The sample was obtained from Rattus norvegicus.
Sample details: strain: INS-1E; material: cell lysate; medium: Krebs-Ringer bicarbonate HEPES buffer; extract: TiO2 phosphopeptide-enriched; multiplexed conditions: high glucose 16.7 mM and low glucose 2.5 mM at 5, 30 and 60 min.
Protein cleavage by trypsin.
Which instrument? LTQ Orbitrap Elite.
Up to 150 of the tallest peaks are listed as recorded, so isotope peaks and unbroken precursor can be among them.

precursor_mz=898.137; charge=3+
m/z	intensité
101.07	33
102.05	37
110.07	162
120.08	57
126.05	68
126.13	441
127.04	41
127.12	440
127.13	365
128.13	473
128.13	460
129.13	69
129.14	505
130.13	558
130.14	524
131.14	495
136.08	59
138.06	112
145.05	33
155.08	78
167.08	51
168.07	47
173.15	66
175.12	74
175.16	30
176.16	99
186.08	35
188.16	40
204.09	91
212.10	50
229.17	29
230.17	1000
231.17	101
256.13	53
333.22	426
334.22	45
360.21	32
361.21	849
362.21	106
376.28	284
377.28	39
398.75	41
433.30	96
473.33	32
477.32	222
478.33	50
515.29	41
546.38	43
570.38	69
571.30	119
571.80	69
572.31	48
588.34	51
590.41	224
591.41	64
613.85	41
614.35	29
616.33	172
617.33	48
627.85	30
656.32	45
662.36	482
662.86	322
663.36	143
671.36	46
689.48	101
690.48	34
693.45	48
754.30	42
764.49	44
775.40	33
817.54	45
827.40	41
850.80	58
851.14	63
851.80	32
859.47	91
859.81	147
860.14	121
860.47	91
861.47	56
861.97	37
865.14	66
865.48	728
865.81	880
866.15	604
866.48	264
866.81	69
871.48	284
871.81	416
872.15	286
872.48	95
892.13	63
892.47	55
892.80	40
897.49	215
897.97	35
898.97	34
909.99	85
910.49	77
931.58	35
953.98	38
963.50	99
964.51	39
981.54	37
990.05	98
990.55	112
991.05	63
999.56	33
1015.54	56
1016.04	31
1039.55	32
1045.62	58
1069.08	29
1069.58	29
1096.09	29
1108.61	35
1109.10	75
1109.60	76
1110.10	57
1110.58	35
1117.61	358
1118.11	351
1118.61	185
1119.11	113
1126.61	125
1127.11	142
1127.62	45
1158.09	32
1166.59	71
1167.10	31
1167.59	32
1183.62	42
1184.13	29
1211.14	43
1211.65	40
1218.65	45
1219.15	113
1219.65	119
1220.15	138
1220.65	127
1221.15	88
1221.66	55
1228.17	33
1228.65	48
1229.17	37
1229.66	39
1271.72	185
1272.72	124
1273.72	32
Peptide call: (tmt)-MPGTPGTGGRLS(ph)PENNQVLTK(tmt)
Estimated confidence: 95%
Other contenders: nothing close
Modifications: a TMT 6/10/11-plex tag on the N-terminus, phosphorylation on S12 and a TMT 6/10/11-plex tag on K21
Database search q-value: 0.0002
Protein: Transcription initiation factor TFIID subunit 12 (Taf12, A0A0G2JZ70)
Observed mass: 2691.389 Da
Residues the ladder does not order: P2-G3, P5-R10, P13-E14
Labelled peaks: 230.17 (whole tag), 865.81 (precursor-H3PO4+++ isotope), 361.21 (b1), 865.48 (precursor-H3PO4+++), 866.15 (precursor-H3PO4+++ 2nd isotope), 130.13 (reporter ion), 130.14 (reporter ion), 129.14 (reporter ion), 131.14 (reporter ion), 662.36 (b12-H3PO4++), 128.13 (reporter ion), 128.13 (reporter ion), 126.13 (reporter ion), 127.12 (reporter ion), 333.22 (a1), 127.13 (reporter ion), 1117.61 (y20-H3PO4++), 1118.11 (y20-H3PO4++ isotope), 662.86 (b12-H3PO4++ isotope), 376.28 (y1), 866.48 (precursor-H3PO4+++ 3rd isotope), 590.41 (y3), 477.32 (y2), 1271.72 (y9), 1118.61 (y20-H3PO4++ 2nd isotope), 616.33 (b4), 663.36 (b12-H3PO4++ 2nd isotope), 1272.72 (y9 isotope), 571.30 (b10++), 1119.11 (y20-H3PO4++ 3rd isotope), 990.55 (y17-H3PO4++ isotope), 362.21 (b1 isotope), 231.17 (whole tag isotope), 689.48 (y4), 990.05 (y17-H3PO4++), 155.08 (internal PG), 1166.59 (y20++), 571.80 (b10++ isotope), 129.13 (reporter ion), 591.41 (y3 isotope), 991.05 (y17-H3PO4++ 2nd isotope), 892.13 (precursor-H2O+++), 1045.62 (y7), 892.47 (precursor-H2O+++ isotope), 256.13 (internal PGT), 588.34 (a4), 478.33 (y2 isotope), 617.33 (b4 isotope), 572.31 (b10++ 2nd isotope), 334.22 (a1 isotope), 817.54 (y5), 515.29 (b3), 892.80 (precursor-H2O+++ 2nd isotope), 377.28 (y1 isotope), 102.05 (E immonium), 931.58 (y6), 690.48 (y4 isotope), 101.07 (Q immonium), 775.40 (b14-H3PO4++), 1273.72 (y9 2nd isotope), 1167.10 (y20++ isotope), 627.85 (b11++), 1069.08 (y19-H3PO4++), 1069.58 (y19-H3PO4++ isotope)